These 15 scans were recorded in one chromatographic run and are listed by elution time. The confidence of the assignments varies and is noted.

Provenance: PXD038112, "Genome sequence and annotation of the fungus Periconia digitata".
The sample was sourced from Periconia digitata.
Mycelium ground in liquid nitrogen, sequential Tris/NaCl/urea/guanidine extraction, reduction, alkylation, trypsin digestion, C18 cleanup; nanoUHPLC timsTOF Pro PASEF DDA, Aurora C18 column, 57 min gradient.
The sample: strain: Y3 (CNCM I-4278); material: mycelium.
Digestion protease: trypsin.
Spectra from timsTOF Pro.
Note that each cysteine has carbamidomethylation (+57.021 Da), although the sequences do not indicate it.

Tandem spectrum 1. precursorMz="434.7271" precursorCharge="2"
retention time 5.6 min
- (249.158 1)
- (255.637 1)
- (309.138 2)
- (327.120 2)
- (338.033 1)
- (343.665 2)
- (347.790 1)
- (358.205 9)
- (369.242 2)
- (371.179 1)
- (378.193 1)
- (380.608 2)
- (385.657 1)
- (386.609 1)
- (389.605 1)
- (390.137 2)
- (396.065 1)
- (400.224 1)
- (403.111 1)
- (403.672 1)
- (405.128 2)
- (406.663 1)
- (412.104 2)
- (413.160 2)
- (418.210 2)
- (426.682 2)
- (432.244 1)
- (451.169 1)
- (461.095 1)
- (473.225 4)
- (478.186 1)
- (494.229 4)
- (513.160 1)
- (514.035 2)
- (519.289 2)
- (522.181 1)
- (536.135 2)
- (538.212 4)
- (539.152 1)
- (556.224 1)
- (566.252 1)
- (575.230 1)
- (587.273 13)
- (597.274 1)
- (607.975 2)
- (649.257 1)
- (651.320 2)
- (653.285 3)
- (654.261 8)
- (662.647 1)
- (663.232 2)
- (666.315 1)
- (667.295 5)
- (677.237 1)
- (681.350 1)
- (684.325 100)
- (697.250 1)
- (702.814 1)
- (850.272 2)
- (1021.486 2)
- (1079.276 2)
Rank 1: ALPNDPNK, 30%
Matched peaks: 358.205 y3 | 494.229 b5-NH3 | 587.273 y5 | 666.315 y6-H2O | 667.295 y6-NH3 | 684.325 y6

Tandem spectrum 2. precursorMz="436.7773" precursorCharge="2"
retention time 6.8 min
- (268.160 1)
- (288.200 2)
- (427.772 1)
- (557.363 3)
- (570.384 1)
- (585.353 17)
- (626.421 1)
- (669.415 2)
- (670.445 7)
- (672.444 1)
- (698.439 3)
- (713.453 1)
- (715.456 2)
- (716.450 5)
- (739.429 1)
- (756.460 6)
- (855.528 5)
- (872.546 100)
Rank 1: unknown

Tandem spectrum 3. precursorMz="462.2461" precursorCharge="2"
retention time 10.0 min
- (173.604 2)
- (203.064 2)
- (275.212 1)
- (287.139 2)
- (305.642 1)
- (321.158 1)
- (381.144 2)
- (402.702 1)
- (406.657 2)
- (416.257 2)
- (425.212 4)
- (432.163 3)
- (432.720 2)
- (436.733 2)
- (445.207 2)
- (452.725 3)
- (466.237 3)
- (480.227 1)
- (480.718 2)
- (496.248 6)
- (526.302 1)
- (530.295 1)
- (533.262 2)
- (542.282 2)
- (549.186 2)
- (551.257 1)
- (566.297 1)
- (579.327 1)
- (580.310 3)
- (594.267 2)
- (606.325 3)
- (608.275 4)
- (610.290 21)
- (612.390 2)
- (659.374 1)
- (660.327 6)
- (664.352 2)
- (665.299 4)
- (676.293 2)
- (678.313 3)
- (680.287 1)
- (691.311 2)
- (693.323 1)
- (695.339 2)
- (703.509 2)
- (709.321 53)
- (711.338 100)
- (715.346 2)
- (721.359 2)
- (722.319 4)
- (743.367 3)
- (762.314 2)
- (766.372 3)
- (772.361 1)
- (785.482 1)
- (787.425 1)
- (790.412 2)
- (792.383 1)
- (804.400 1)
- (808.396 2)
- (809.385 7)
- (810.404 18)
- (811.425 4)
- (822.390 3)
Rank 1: IVTNASYR, 95%
Elemental formula: C40H66N12O13
Matched peaks: 425.212 y3 | 496.248 y4 | 610.290 y5 | 693.323 y6-H2O | 711.338 y6 | 810.404 y7

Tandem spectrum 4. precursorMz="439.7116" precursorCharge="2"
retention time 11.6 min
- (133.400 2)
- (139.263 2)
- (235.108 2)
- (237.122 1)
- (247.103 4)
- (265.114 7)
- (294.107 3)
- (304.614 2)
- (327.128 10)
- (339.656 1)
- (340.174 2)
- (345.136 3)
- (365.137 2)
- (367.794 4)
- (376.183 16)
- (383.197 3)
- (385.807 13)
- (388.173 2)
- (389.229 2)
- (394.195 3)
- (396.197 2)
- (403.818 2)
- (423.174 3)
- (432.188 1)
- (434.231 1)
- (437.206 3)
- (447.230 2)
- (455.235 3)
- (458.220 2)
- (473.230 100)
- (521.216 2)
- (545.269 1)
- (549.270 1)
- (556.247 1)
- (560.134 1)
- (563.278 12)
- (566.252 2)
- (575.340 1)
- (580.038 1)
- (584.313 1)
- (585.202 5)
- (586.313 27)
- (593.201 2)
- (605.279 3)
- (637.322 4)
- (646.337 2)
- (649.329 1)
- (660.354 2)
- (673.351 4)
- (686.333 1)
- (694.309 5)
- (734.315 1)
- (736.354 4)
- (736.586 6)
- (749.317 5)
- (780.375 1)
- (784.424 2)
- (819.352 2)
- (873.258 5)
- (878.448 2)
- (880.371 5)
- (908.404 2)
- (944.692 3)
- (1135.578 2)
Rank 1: no reliable match

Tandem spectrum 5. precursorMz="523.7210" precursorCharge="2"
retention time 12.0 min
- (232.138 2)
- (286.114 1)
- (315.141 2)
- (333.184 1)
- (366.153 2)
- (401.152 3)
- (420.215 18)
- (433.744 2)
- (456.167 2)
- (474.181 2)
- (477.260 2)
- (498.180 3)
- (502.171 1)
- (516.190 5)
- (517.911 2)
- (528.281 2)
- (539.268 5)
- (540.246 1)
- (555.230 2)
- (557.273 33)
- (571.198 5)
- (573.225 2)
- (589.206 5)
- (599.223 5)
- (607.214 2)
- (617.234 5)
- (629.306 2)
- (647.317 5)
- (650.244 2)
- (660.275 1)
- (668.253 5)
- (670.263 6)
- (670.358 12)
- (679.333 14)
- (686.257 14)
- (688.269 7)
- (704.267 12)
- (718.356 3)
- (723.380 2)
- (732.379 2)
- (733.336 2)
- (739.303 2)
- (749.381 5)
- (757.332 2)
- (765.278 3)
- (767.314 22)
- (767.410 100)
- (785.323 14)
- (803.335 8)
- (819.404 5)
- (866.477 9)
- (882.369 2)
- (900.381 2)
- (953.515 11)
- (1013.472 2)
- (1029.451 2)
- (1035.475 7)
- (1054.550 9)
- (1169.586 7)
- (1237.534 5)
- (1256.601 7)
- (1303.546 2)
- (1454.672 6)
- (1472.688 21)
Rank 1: no confident match

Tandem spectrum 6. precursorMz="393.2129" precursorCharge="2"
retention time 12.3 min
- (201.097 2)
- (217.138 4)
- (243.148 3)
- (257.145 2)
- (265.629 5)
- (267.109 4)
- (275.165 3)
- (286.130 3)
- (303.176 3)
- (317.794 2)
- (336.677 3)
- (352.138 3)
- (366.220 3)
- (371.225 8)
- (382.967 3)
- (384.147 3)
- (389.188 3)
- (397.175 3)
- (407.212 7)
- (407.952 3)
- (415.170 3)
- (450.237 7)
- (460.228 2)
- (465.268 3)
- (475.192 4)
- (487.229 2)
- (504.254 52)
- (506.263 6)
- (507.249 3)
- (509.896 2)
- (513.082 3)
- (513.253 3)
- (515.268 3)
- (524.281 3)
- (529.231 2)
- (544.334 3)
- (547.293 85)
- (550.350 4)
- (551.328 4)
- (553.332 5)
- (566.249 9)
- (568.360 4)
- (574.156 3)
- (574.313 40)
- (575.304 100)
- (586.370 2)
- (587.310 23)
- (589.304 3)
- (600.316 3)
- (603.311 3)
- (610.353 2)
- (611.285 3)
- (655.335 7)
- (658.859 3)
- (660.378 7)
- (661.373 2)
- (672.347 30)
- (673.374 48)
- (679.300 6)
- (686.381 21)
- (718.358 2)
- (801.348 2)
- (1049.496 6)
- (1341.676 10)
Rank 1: IPAPMTR, 50%
Matched peaks: 336.677 y6²⁺ | 407.212 y3 | 487.229 y4-NH3 | 504.254 y4 | 575.304 y5 | 655.335 y6-NH3 | 672.347 y6

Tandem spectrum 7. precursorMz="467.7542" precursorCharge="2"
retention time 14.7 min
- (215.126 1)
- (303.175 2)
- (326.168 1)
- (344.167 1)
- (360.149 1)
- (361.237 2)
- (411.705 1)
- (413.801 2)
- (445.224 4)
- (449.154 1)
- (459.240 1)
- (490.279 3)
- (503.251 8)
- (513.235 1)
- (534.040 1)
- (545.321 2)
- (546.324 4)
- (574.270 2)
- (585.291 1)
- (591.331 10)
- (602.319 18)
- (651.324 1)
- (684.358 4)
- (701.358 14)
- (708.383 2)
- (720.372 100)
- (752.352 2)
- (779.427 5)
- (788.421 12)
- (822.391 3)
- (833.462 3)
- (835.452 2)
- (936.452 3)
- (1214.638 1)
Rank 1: TIETELTK, 95%
Elemental formula: C40H71N9O16
Matched peaks: 326.168 b3-H2O | 361.237 y3 | 445.224 b4 | 459.240 precursor-NH3²⁺ | 490.279 y4 | 574.270 b5 | 591.331 y5 | 720.372 y6 | 833.462 y7

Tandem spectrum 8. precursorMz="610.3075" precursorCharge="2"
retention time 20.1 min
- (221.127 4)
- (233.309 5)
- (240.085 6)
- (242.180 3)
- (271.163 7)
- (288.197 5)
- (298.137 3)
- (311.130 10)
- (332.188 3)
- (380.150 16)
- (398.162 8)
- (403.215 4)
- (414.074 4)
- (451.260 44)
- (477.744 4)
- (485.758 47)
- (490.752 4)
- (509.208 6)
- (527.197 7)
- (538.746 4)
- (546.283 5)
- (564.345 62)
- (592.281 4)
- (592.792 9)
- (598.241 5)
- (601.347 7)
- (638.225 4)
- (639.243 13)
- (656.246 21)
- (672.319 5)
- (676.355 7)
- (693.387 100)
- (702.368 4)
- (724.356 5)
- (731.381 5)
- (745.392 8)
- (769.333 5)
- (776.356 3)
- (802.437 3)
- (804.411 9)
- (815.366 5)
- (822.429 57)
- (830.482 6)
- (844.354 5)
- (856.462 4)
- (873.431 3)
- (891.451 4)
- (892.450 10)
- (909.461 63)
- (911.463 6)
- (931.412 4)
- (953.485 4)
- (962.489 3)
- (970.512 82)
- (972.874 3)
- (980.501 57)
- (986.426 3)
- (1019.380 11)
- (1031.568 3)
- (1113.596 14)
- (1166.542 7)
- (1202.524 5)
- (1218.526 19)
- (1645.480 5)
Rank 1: none found

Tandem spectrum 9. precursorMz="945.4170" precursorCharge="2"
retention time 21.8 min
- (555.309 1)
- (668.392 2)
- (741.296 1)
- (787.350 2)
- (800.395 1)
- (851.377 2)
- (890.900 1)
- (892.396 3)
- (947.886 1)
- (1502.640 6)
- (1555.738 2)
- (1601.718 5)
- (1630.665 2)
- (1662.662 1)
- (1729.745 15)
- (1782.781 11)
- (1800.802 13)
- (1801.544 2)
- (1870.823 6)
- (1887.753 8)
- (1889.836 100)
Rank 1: not identified

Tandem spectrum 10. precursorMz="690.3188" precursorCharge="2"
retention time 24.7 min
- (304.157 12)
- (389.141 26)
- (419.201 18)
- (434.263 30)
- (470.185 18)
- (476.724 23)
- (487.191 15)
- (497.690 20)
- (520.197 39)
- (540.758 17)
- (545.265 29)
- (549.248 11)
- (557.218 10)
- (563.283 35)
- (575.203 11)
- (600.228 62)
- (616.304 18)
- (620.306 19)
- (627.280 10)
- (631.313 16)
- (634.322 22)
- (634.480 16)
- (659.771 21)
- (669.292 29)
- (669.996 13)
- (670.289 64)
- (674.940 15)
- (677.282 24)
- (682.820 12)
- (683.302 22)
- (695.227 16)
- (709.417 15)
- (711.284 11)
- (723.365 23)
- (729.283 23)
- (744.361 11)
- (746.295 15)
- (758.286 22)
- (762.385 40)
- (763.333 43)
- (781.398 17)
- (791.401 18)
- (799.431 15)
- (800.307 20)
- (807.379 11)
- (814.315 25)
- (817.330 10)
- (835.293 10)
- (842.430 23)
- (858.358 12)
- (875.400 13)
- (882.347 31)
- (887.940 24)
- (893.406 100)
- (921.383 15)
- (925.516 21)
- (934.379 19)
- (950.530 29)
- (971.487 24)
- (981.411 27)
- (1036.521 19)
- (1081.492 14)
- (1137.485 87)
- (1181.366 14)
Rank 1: ELDEMQAEMVGK, 65%
Matched peaks: 487.191 b4 | 545.265 y5-H2O | 563.283 y5 | 600.228 b5-H2O | 616.304 y6-H2O | 634.322 y6 | 729.283 b6-NH3 | 744.361 y7-H2O | 746.295 b6 | 762.385 y7 | 800.307 b7-NH3 | 817.330 b7 | 875.400 y8-H2O | 893.406 y8 | 1137.485 y10

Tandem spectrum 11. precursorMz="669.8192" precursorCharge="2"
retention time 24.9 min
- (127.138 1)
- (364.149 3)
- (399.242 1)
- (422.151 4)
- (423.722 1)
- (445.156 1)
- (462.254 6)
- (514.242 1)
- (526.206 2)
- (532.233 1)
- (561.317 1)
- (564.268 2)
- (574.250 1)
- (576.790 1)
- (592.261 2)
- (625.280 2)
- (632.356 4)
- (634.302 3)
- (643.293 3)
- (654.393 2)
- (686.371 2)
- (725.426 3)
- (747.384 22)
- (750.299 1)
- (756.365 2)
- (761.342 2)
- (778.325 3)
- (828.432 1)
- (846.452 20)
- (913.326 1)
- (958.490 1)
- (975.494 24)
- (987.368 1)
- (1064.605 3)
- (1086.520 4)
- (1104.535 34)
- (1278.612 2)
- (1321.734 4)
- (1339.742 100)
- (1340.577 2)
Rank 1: no peptide assigned

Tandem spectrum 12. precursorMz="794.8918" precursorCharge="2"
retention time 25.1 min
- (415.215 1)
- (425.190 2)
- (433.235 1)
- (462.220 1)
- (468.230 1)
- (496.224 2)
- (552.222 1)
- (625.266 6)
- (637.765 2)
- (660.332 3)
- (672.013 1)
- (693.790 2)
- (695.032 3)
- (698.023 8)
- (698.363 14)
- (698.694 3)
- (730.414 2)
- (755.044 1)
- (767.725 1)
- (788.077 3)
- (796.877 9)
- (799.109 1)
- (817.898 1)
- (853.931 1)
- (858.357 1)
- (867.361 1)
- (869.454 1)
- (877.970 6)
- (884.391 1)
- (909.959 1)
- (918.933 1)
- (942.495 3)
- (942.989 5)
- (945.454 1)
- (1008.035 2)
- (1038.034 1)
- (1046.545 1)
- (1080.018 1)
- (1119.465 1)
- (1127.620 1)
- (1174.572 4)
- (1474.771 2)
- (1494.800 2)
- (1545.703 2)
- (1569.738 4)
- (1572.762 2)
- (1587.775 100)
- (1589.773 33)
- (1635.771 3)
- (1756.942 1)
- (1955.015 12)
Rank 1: unassigned

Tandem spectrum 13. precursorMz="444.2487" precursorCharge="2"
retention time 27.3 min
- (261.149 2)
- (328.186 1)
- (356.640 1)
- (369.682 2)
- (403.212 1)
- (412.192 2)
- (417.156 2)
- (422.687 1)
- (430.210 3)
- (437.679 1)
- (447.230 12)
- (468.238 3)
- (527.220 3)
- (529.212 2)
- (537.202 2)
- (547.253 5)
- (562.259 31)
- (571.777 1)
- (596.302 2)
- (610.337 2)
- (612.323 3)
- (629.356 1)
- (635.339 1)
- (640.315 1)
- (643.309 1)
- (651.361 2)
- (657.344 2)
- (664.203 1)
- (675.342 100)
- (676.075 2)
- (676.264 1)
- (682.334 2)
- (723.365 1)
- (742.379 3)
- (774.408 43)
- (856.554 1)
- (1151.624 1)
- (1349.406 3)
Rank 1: LVLDWNK, 90%
Elemental formula: C42H66N10O11
Matched peaks: 328.186 internal VLD | 430.210 y3-NH3 | 447.230 y3 | 562.259 y4 | 657.344 y5-H2O | 675.342 y5 | 774.408 y6

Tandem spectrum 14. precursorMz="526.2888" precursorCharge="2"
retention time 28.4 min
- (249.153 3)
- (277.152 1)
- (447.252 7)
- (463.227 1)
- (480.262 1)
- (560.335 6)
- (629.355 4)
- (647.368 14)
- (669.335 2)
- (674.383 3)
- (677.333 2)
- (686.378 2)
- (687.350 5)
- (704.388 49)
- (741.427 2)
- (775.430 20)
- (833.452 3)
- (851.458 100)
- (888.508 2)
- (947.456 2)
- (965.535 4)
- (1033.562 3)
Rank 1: YLTFPPVSK, 65%
Matched peaks: 277.152 b2 | 674.383 y6 | 775.430 y7 | 888.508 y8

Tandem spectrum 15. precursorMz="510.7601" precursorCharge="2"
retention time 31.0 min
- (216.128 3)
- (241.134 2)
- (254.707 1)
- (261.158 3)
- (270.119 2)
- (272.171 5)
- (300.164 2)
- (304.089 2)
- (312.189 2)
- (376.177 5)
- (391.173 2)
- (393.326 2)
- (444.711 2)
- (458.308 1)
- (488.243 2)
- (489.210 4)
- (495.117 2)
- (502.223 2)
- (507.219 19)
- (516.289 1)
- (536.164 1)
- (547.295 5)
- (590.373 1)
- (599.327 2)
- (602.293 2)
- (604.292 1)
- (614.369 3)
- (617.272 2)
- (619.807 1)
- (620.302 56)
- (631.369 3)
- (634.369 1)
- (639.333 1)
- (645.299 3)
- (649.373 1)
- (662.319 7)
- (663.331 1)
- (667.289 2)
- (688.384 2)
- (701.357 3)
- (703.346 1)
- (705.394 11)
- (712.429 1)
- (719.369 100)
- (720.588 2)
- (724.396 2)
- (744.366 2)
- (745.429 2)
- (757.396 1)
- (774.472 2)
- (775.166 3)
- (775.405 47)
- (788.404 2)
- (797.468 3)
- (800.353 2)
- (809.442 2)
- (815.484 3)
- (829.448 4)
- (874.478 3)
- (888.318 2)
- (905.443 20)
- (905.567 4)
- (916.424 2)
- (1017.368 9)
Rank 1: not identified